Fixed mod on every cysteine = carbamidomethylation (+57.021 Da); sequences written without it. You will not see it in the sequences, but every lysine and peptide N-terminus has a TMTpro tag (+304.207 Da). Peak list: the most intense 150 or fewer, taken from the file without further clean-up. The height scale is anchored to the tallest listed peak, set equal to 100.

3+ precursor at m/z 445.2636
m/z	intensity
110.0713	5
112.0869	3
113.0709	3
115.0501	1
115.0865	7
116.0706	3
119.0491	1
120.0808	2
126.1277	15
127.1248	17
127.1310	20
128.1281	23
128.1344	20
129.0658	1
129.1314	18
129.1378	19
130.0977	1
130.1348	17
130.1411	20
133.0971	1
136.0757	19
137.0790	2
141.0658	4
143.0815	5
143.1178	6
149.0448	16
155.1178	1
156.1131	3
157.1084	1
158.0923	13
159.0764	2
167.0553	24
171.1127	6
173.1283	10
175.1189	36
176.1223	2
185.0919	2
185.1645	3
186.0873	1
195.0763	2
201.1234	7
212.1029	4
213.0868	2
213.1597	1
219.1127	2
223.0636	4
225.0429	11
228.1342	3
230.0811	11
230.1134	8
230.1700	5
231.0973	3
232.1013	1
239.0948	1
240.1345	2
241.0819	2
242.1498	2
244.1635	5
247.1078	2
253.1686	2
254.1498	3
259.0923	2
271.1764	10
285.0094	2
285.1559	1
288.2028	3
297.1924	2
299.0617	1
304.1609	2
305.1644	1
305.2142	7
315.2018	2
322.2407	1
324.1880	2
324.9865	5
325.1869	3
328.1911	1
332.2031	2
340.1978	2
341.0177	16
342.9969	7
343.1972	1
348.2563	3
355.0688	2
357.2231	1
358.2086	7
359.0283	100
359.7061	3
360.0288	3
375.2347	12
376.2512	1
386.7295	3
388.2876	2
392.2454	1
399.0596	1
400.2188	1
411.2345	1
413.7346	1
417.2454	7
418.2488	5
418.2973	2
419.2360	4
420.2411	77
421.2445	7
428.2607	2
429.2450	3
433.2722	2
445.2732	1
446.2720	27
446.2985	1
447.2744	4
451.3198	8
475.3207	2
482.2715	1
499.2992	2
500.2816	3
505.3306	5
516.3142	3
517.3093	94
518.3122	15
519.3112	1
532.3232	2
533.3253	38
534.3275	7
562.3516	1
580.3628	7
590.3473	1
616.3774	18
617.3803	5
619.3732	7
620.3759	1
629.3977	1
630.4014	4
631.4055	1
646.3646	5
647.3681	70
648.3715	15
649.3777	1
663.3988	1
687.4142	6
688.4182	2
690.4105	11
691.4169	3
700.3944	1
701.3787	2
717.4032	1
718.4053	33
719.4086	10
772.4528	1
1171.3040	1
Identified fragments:
y_1 175.1189
y_2 288.2028
y_3 375.2347
y_5 517.3093
y_6 616.3774
y_7 687.4142
b_1 420.2411
b_2 533.3253
b_3 647.3681
b_4 718.4053
y_1-H2O 157.1084
y_1-NH3 158.0923
y_2-NH3 271.1764
y_3-H2O 357.2231
y_3-NH3 358.2086
y_4-H2O 428.2607
y_4-NH3 429.2450
y_5-H2O 499.2992
y_5-NH3 500.2816
b_4-H2O 700.3944
b_4-NH3 701.3787
a_1 392.2454
a_2 505.3306
a_3 619.3732
a_4 690.4105
internal AA-CO 115.0865
internal AS-H2O 141.0658
internal AA 143.0815
internal AV-CO 143.1178
internal AS 159.0764
internal AV 171.1127
internal SL-CO 173.1283
internal NA 186.0873
internal SL 201.1234
internal AAS-H2O 212.1029
internal IN 228.1342
internal AAS 230.1134
internal AVA 242.1498
internal NAV 285.1559
internal AASL 343.1972
imm R-NH3 112.0869
intact tag 305.2142
tag reporter 126.1277
tag reporter 127.1248
tag reporter 127.1310
tag reporter 128.1281
tag reporter 128.1344
tag reporter 129.1314
tag reporter 129.1378
tag reporter 130.1348
tag reporter 130.1411
y_1 isotope 176.1223
b_1 isotope 421.2445
y_5 isotope 518.3122
y_5 2nd isotope 519.3112
b_2 isotope 534.3275
y_6 isotope 617.3803
a_3 isotope 620.3759
b_3 isotope 648.3715
b_3 2nd isotope 649.3777
y_7 isotope 688.4182
a_4 isotope 691.4169
b_4 isotope 719.4086
Potential peptides:
#1 DINAVAASLR [confident]
Calculated mass: 1332.7686 Da
Error: +0.3 ppm
Matched intensity: 65%
Bond coverage: 8 of 9
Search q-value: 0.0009
Protein: eIF5-mimic protein 2 (BZW1, Q7L1Q6)
Protein positions: 198-207
Stretches of unproven order: none

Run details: The sample material stems from Homo sapiens. Proteins were proteolysed with trypsin. Data were collected with HCD fragmentation on Orbitrap Exploris 480.